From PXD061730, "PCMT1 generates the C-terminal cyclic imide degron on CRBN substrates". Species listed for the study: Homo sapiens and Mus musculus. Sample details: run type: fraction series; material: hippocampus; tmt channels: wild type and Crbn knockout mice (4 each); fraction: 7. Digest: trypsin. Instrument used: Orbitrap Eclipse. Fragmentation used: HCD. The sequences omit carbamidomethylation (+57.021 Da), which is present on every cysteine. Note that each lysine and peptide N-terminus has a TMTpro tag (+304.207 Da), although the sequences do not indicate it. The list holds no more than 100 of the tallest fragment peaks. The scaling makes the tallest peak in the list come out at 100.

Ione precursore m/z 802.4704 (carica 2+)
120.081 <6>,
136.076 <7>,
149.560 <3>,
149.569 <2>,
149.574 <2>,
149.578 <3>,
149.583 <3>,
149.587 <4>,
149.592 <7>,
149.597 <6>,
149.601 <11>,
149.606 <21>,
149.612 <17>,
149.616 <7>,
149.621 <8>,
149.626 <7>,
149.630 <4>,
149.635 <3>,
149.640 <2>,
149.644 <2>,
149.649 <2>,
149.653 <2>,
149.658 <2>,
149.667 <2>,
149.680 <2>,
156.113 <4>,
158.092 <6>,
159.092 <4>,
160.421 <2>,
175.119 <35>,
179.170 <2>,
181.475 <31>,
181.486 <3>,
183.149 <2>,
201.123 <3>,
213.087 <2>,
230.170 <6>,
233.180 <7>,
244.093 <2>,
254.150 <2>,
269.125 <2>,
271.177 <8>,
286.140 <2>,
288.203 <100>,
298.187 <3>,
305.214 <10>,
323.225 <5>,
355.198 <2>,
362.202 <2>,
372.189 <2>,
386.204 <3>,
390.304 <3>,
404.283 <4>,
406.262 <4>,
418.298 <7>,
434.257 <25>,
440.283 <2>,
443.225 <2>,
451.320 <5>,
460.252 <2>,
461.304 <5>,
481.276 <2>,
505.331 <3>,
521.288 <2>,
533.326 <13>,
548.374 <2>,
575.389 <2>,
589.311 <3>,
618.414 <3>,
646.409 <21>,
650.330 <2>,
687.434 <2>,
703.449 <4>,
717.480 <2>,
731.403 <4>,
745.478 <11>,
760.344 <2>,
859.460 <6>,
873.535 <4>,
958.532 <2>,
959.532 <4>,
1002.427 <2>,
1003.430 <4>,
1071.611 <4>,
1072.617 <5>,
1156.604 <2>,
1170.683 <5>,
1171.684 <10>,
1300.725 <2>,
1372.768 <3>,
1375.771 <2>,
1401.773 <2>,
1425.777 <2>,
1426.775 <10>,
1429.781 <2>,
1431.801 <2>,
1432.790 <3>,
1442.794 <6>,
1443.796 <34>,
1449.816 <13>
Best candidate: EVLVQGTIGDLR
Est. probability: 99%
Molecular formula: C64[13C]7H123N17[15N]2O22 | Calculated monoisotopic mass: 1602.9266 Da | Precursor error: -0.2 ppm | Share of listed intensity explained: 43% | Backbone bonds with an ion: 8 of 11 | Residues whose order the peaks leave open: G6-I8, G9-D10
Ions assigned:
- 175.119: y1
- 288.203: y2
- 460.252: y4
- 731.403: y7
- 859.460: y8
- 958.532: y9
- 1071.611: y10
- 1170.683: y11
- 434.257: b1
- 533.326: b2
- 646.409: b3
- 745.478: b4
- 873.535: b5
- 158.092: y1-NH3
- 271.177: y2-NH3
- 386.204: y3-NH3
- 443.225: y4-NH3
- 406.262: a1
- 505.331: a2
- 618.414: a3
- 717.480: a4
- 286.140: int. IGD
- 440.283: int. VLVQ
- 305.214: whole tag